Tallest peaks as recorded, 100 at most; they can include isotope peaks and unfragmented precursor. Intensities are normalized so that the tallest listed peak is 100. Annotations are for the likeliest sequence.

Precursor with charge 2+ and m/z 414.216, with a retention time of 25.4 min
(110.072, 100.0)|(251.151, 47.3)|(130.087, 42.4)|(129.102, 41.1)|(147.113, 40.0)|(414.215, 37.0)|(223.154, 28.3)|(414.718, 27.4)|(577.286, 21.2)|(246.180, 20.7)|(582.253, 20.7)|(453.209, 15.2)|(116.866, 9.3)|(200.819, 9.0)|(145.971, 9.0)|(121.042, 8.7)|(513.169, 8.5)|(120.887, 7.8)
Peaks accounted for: H immonium 110.072, y1-H2O+ 129.102, y1-NH3+ 130.087, y1+ 147.113, a2+ 223.154, y2+ 246.180, b2+ 251.151, parent++ 414.215, parent++ isotope 414.718, b4+ 453.209, y5+ 577.286, b5+ 582.253
Call: HLSDEVK - 98%
Mods: none
Molecular formula: C35H58N10O13
Share of listed intensity explained: 89%
Bond coverage: 4 of 6
Measured neutral mass: 826.417 Da
Stretches of unproven order: H1-L2, S3-D4

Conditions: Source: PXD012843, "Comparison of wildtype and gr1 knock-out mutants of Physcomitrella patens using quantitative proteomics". Derived from Physcomitrium patens. The protease used was trypsin. Instrument = Q Exactive; fragmentation = HCD.